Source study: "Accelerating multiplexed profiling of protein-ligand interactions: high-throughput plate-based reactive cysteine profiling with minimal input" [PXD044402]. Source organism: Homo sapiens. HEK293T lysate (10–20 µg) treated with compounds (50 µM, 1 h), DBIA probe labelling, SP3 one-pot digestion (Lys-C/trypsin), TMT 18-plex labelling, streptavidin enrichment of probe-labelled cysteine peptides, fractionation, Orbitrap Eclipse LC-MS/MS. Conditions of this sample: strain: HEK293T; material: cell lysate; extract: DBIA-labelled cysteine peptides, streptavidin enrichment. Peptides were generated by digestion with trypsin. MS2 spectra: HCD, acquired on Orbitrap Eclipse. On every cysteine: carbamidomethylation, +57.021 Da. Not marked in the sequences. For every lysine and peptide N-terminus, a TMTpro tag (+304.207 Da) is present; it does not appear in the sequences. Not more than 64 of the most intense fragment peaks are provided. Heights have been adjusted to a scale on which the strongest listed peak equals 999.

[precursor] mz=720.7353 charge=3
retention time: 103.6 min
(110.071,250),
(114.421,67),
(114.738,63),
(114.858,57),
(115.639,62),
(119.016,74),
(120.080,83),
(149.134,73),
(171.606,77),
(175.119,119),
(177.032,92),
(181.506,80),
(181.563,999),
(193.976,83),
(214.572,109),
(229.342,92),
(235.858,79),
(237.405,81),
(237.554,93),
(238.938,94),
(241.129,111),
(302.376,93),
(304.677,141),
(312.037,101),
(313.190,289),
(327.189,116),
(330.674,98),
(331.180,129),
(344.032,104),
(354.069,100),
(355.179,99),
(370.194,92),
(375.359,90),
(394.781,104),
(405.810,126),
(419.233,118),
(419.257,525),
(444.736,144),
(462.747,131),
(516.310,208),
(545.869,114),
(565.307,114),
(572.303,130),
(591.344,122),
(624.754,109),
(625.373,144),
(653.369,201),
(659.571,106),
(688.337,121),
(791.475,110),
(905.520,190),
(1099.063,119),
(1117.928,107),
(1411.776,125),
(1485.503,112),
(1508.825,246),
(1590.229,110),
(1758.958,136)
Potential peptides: {"NPHPSSAFLNLIGFVSR": 0.99}
Mods: only the fixed ones | Calculated monoisotopic mass: 2159.1812 Da | Precursor mass error: +1.3 ppm | Explained intensity: 29% | Cleavages seen: 9 of 16 | Protein match: Biliverdin reductase A (BLVRA, P53004) | Neutral mass: 2159.184 Da
Annotated peaks: 175.119: y_1+ | 565.307: y_5+ | 791.475: y_7+ | 905.520: y_8+ | 419.257: b_1+ | 516.310: b_2+ | 653.369: b_3+ | 327.189: b_3++ | 419.233: b_5++ | 462.747: b_6++ | 625.373: a_3+ | 110.071: immonium H | 120.080: immonium F